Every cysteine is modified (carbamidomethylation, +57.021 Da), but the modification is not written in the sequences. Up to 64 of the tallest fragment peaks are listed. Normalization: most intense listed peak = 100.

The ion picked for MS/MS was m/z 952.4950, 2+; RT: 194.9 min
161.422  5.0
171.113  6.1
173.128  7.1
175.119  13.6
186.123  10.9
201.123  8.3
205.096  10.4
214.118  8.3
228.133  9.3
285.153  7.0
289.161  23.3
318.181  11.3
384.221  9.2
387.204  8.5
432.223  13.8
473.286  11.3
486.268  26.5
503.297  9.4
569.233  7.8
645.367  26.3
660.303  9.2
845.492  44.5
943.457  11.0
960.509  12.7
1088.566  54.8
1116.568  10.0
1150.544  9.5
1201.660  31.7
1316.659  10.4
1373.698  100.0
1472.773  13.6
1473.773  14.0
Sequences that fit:
1. FGLNVGDIQDTVATALGGR, confident, 99%
PTMs: none
Calculated mass: 1902.9799 Da
Precursor error: -2.4 ppm
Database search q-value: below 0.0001
Source protein: Resistance-Nodulation-Cell Division (RND) divalent metal cation efflux transporter CzcA (czcA, Q9I0W2)
Protein positions: 740-758
Species: Pseudomonas aeruginosa
Residues whose order the peaks leave open: F1-G2, G6-D7, D10-V12, A13-T14, A15-L16
Ions assigned: 175.12: y1 +R, 289.16: y3 +GG, 473.29: y5 +AL, 645.37: y7 +AT, 960.51: y10 +DTV, 1088.57: y11 +Q, 1201.66: y12 +I, 1373.70: y14 +GD, 1472.77: y15 +V, 205.10: b2 +FG, 318.18: b3 +L, 432.22: b4 +N, 171.11: internal GL, 173.13: internal TV-CO, 186.12: internal NV-CO, 201.12: internal TV, 214.12: internal NV, 228.13: internal LN, 285.15: internal GLN, 384.22: internal GLNV, 1473.77: y15 M+1

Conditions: The biological material was derived from Pseudomonas aeruginosa PAO1. Proteomic study of how zinc availability affects Pseudomonas aeruginosa, comparing cultures grown in M9 minimal medium with or without 14.2 µM added Zn2+. Strain MPAO1 and a cntM knockout unable to make the zinc-complexing metabolite pseudopaline were used, with biological triplicates analysed by both DDA and DIA. Conditions of this sample: material: cells; medium: M9 minimal medium; time: 16 h (mid-log phase). The peptides come from proteins digested with trypsin. Instrument = Q Exactive.